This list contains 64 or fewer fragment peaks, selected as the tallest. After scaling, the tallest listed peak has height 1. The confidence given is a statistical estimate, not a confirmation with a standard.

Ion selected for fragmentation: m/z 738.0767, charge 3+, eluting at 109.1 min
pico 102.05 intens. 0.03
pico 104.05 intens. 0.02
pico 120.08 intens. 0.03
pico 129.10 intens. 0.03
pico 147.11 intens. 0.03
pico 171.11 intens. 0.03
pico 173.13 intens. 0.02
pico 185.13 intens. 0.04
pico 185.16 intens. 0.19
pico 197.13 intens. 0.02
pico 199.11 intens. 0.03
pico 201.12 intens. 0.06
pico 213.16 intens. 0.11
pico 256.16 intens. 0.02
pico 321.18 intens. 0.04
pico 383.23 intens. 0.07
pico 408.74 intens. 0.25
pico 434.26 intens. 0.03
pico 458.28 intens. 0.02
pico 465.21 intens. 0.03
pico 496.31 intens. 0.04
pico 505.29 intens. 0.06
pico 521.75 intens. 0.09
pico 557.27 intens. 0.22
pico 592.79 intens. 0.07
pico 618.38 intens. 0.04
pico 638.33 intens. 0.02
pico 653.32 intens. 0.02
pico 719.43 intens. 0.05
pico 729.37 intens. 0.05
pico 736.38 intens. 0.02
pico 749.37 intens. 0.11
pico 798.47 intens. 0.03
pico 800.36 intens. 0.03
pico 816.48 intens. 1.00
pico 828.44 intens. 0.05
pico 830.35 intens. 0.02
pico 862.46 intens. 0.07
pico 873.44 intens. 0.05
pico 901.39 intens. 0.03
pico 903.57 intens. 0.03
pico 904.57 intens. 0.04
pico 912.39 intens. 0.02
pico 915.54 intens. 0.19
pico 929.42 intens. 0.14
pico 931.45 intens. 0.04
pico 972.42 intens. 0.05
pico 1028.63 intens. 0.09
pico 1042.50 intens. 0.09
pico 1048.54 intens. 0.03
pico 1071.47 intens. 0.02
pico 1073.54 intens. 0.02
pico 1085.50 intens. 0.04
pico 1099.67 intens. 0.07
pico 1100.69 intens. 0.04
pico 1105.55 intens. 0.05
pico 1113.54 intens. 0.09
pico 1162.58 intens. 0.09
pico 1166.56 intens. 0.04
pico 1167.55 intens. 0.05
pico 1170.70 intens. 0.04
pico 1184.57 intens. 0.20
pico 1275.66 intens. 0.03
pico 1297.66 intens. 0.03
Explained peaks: y1 +K 147.11 | y3 +SS 321.18 | y4 +I 434.26 | y5 +A 505.29 | y6 +I 618.38 | y7 +T 719.43 | y8 +P 816.48 | y8^2+ 408.74 | y9 +V 915.54 | y9^2+ 458.28 | y10 +L 1028.63 | y11 +A 1099.67 | y12 +A 1170.70 | b2 +VI 213.16 | b9 929.42 | b10 +L 1042.50 | b11 +A 1113.54 | b12 +A 1184.57 | b13 +L 1297.66 | y1-H2O 129.10 | y8-H2O 798.47 | b7-H2O 653.32 | b9-NH3 912.39 | b12-H2O 1166.56 | b12-NH3 1167.55 | a2 185.16 | internal-PT-CO 171.11 | internal-IS-CO 173.13 | internal-VP 197.13 | internal-PT 199.11 | internal-IS 201.12 | internal-LAA 256.16 | internal-PTIA 383.23 | internal-PTIAI 496.31 | immonium E 102.05
Leading candidate: VIDGATNEELAALVPTIAISSK
Posterior probability: 0.99
Alternative assignments: none
Chemical formula: C97H166N24O34 | Theoretical neutral mass: 2211.1998 Da | Bonds covered: 13 of 21 | Measured neutral mass: 2211.208 Da | Residues the ladder does not order: V1-I2, D3-E9

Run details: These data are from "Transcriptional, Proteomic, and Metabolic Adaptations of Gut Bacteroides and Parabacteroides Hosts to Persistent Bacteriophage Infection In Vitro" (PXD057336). The protease used was trypsin. How were the spectra acquired? On Orbitrap Exploris 480, using HCD.